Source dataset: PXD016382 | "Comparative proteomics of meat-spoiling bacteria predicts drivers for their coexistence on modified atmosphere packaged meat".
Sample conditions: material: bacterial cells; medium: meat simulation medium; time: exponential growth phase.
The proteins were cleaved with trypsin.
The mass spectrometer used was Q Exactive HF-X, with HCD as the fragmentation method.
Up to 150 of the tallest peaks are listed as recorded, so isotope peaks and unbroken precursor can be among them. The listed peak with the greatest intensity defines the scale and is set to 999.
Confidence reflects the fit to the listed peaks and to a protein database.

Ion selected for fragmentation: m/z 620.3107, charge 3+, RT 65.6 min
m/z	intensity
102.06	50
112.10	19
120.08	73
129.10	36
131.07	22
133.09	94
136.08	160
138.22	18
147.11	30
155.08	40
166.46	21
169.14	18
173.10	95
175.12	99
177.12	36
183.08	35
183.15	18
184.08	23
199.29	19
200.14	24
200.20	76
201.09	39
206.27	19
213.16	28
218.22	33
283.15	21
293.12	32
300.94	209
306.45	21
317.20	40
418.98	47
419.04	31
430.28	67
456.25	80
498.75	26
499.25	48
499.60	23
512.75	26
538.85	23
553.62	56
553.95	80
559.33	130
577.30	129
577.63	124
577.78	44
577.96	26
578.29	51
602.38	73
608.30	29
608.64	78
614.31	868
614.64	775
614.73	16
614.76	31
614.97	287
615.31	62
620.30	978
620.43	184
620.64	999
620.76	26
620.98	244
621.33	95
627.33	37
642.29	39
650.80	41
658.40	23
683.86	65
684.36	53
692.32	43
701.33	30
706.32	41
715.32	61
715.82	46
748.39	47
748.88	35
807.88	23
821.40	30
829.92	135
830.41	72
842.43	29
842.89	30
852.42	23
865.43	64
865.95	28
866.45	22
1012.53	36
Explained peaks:
102.06 a(1)
120.08 Imm-F
136.08 Imm-Y
173.10 a(2)
175.12 y(1)
183.08 b(2)-H2O
201.09 b(2)
213.16 int. LV
293.12 int. YE
317.20 y(3)
430.28 y(4)
553.62 y(14)^3+
553.95 y(14)^3+ iso1
559.33 y(5)
577.30 y(15)^3+
577.63 y(15)^3+ iso1
577.78 y(10)^2+
614.31 p-H2O^3+
614.64 p-H2O^3+ iso1
614.97 p-H2O^3+ iso2
615.31 p-H2O^3+ iso3
627.33 y(11)^2+
683.86 y(12)^2+
684.36 y(12)^2+ iso1
748.39 y(13)^2+
748.88 y(13)^2+ iso1
821.40 y(14)-NH3^2+
829.92 y(14)^2+
830.41 y(14)^2+ iso1
865.43 y(15)^2+
Ranked matches:
1) EAYELVAPIFEEIAAR plus a calcium ion in place of two protons (+37.947 Da), site not determined | 90%
Source protein: 6-phosphogluconate dehydrogenase, decarboxylating (gndA, A0A1D2LDY5); Measured neutral mass: 1857.910 Da